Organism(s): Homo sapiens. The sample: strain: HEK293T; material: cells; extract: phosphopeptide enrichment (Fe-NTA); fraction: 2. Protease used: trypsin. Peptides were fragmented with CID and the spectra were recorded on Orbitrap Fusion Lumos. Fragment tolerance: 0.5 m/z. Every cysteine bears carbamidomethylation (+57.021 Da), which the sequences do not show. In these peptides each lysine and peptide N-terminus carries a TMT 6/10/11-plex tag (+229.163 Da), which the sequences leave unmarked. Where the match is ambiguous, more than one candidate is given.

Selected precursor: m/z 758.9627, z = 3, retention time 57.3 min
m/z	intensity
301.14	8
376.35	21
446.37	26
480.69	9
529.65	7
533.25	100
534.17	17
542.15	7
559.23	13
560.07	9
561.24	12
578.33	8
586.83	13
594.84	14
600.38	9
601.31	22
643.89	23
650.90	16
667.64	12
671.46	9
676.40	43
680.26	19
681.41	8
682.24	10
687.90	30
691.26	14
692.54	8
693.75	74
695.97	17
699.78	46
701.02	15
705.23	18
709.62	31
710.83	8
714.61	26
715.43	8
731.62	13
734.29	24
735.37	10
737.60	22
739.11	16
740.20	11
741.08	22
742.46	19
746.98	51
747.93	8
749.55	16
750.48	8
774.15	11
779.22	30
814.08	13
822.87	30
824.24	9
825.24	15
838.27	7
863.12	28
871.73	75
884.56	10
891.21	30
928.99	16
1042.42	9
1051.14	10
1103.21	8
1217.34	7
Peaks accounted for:
y7^2: 446.37
y8-H3PO4^2: 480.69
y8^2: 529.65
y4: 533.25
y4+i: 534.17
y9^2: 586.83
b9-H3PO4^2: 643.89
y11-H3PO4^2 or y10^2: 650.90
y5: 680.26
y5+i: 681.41
b9^2 or b10-H3PO4^2: 692.54
b4: 695.97
y11^2: 699.78
b10^2 or y12-H3PO4^2: 741.08
b5-H3PO4: 779.22
b12-H3PO4^2: 822.87
y13-H2O^2: 838.27
b12^2: 871.73
y7: 891.21
b15^2: 1051.14
b7: 1103.21
b8: 1217.34
Candidate: S[+79.9663]ANNT[+79.9663]PENS[+79.9663]PNFPNFR
Confidence: 0.85
Modifications: phosphorylation on S1, phosphorylation on T5 and phosphorylation on S9
Elemental formula: C85[13C]4H135N25[15N]O38P3
Calculated mass: 2273.8748 Da
Cleavages seen: 8 of 15
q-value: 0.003
Source protein: Bromodomain adjacent to zinc finger domain protein 1A (BAZ1A, Q9NRL2)
Observed mass: 2273.866 Da
Order taken from the database: S1-N4, P6-E7, P10-N11, P13-F15